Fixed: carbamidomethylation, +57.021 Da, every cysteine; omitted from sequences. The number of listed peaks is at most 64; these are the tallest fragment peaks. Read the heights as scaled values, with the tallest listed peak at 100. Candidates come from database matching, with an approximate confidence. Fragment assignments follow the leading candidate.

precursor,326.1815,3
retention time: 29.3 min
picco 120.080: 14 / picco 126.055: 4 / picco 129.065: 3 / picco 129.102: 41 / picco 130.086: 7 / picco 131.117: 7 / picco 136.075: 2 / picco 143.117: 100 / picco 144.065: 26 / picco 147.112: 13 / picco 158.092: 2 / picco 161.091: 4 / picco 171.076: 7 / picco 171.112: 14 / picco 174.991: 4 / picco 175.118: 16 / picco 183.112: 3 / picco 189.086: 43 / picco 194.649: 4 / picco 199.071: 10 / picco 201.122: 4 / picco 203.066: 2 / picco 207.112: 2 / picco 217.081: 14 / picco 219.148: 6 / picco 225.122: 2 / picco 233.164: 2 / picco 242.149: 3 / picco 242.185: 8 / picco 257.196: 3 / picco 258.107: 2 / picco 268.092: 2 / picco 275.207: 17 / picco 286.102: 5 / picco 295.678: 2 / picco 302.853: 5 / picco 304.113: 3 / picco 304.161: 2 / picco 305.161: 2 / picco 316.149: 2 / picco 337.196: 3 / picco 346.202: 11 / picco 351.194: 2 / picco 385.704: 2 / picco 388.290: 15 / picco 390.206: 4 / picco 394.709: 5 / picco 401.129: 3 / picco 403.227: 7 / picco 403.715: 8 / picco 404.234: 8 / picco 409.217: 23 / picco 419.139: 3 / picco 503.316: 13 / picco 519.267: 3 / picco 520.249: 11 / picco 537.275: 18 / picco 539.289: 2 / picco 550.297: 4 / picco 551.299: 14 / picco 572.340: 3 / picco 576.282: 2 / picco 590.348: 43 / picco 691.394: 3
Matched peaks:
147.112 → y1 +K
275.207 → y2 +K
388.290 → y3 +I
194.649 → y3++
503.316 → y4 +D
590.348 → y5 +S
295.678 → y5++
691.394 → y6 +T
346.202 → y6++
403.715 → y7++ +D
171.112 → b2 +GL
129.102 → y1-H2O
130.086 → y1-NH3
257.196 → y2-H2O
572.340 → y5-H2O
337.196 → y6-H2O++
394.709 → y7-H2O++
143.117 → a2
161.091 → internal TS-CO
171.076 → internal TS-H2O
189.086 → internal TS
199.071 → internal DT-H2O
203.066 → internal SD
217.081 → internal DT
242.185 → internal IK
286.102 → internal DTS-H2O
304.113 → internal DTS
316.149 → internal SDI
419.139 → internal DTSD
Matches:
  GLDTSDIKK | 99%
Precursor mass error: -1.0 ppm
Share of listed intensity explained: 65%
Backbone bonds with an ion: 7 of 8
From protein: Otoancorin (Otoa, A0A2B4SUC9)
Taxon: Stylophora pistillata
Precursor neutral mass: 975.523 Da

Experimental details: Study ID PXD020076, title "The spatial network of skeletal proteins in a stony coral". Material from Stylophora pistillata was analysed. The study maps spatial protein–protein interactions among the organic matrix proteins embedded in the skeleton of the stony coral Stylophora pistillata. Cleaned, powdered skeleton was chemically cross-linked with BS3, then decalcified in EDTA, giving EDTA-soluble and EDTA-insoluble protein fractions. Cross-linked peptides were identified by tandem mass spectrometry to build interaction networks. Experimental condition: material: skeleton (cleaned skeletal powder); treatment: BS3 cross-linking; extract: EDTA-insoluble skeletal organic matrix. Digestion protease: trypsin. Which instrument? Q Exactive HF.